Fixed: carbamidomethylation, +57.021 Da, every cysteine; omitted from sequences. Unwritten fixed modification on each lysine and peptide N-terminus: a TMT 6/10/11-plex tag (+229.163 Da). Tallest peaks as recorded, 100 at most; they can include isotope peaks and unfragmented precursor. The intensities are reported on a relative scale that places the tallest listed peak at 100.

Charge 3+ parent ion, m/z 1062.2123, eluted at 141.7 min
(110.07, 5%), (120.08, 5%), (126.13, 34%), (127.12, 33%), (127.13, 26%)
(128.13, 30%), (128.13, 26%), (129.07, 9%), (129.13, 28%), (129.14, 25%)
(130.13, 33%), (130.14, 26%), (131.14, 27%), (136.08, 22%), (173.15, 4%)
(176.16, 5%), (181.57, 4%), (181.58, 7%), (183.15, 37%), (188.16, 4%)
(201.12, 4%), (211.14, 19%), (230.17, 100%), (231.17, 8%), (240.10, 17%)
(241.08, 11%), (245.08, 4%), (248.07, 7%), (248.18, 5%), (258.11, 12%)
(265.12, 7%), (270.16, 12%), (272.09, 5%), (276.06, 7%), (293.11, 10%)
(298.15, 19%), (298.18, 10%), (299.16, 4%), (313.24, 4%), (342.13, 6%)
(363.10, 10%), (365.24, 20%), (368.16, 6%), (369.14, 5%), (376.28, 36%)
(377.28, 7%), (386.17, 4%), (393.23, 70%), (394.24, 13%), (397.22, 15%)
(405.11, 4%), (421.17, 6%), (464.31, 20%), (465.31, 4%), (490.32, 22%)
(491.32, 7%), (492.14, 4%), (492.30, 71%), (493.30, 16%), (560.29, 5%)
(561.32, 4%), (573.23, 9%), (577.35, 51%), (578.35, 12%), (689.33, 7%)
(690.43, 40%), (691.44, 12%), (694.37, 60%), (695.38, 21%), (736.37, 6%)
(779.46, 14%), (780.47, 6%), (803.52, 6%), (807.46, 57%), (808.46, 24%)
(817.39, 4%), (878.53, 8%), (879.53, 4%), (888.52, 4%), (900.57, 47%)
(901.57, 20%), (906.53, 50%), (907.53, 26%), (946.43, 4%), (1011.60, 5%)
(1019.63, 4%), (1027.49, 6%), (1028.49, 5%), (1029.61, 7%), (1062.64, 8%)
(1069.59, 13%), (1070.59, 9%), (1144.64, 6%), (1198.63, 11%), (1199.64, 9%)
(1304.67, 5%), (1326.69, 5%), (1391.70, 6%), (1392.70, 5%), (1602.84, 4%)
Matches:
1. YVW(ox)LVYEQEQPLSCDEPILSNK (high)
Modified residues: oxidation on W3
Chemical formula: C139[13C]8H224N30[15N]2O44S
Error: -1.7 ppm
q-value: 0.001
Organism: Mus musculus
Precursor neutral mass: 3183.615 Da
Labelled peaks:
m/z 376.28: y1
m/z 490.32: y2
m/z 577.35: y3
m/z 690.43: y4
m/z 803.52: y5
m/z 900.57: y6
m/z 1029.61: y7
m/z 1144.64: y8
m/z 1304.67: y9
m/z 1391.70: y10
m/z 393.23: b1
m/z 492.30: b2
m/z 694.37: b3
m/z 807.46: b4
m/z 906.53: b5
m/z 1069.59: b6
m/z 1198.63: b7
m/z 1326.69: b8
m/z 1011.60: y7-H2O
m/z 888.52: b5-H2O
m/z 365.24: a1
m/z 464.31: a2
m/z 779.46: a4
m/z 878.53: a5
m/z 183.15: internal PL-CO
m/z 201.12: internal LS
m/z 211.14: internal PL
m/z 240.10: internal EQ-H2O
m/z 245.08: internal DE
m/z 248.07: internal SC
m/z 258.11: internal EQ
m/z 265.12: internal YE-CO
m/z 276.06: internal CD
m/z 293.11: internal YE
m/z 298.18: internal PLS
m/z 342.13: internal DEP
m/z 363.10: internal SCD
m/z 368.16: internal QEQ-H2O
m/z 386.17: internal QEQ
m/z 405.11: internal CDE
m/z 421.17: internal YEQ
m/z 492.14: internal SCDE
m/z 573.23: internal PLSCD
m/z 136.08: Y immonium
m/z 230.17: whole tag
m/z 126.13: reporter
m/z 127.12: reporter
m/z 127.13: reporter
m/z 128.13: reporter
m/z 128.13: reporter
m/z 129.13: reporter
m/z 129.14: reporter
m/z 130.13: reporter
m/z 130.14: reporter
m/z 131.14: reporter
m/z 231.17: whole tag iso1
m/z 377.28: y1 iso1
m/z 394.24: b1 iso1
m/z 465.31: a2 iso1
m/z 491.32: y2 iso1
m/z 493.30: b2 iso1
m/z 578.35: y3 iso1
m/z 691.44: y4 iso1
m/z 695.38: b3 iso1
m/z 780.47: a4 iso1
m/z 808.46: b4 iso1
m/z 879.53: a5 iso1
m/z 901.57: y6 iso1
m/z 907.53: b5 iso1
m/z 1070.59: b6 iso1
m/z 1199.64: b7 iso1
m/z 1392.70: y10 iso1

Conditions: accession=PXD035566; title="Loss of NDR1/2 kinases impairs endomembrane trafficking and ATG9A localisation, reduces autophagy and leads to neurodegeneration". The biological source of the sample is Mus musculus. Experimental condition: strain: C57BL/6J background; material: hippocampus; time: postnatal day 20; extract: total proteome (phospho-enrichment flow-through), high-pH reversed-phase fraction; tmt mix: 5 control and 5 Ndr1/2 double knockout hippocampi; fraction: high-pH fraction 4. The peptides come from proteins digested with trypsin. Recorded with HCD fragmentation (instrument: Orbitrap Eclipse).